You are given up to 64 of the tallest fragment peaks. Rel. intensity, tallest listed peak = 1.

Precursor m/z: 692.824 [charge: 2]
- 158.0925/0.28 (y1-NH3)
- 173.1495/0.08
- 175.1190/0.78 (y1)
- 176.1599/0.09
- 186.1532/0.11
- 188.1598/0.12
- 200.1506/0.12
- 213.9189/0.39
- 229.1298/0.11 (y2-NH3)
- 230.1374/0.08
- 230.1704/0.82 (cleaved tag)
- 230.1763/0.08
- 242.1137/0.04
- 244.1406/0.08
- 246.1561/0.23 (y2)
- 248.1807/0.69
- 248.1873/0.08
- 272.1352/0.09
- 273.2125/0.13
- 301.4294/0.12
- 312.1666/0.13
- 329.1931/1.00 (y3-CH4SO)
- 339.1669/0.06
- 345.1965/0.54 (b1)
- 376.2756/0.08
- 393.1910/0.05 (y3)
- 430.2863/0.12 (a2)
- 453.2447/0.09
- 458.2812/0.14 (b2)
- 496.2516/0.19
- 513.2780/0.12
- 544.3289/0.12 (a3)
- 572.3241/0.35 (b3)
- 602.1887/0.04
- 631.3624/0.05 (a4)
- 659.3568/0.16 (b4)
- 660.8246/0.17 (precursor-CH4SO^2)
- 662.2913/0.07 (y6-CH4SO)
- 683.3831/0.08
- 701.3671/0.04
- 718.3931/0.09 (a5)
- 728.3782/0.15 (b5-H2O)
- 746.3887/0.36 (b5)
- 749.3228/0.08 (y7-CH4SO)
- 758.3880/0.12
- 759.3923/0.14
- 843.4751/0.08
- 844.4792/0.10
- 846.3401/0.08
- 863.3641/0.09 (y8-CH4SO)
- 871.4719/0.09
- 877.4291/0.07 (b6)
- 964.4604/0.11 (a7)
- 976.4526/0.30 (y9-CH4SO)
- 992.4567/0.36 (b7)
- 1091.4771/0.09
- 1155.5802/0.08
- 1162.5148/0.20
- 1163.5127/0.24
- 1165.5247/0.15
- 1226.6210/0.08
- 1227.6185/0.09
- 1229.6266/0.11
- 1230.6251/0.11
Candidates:
  (+229.16)-DLNSSMDM(+15.99)AR (almost certain)
Calculated mass: 1383.6325 Da; Bonds covered: 9 of 9; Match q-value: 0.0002; Protein match: Synaptic Ras GTPase activating protein 1 homolog (rat) (Syngap1, A0A0J9YUM2); Protein's organism: Mus musculus; Residues the ladder does not order: none

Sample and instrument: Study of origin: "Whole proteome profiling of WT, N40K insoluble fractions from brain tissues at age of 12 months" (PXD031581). organism=Mus musculus. The sample: run type: fraction series; material: hippocampus; time: 12 months of age; extract: RIPA-insoluble fraction (8 M urea, 2% SDS); tmt mix: wild type and N40K transgenic; fraction: 28. Peptides were produced with trypsin as the protease. Instrument used: Q Exactive HF. Fragmentation used: HCD.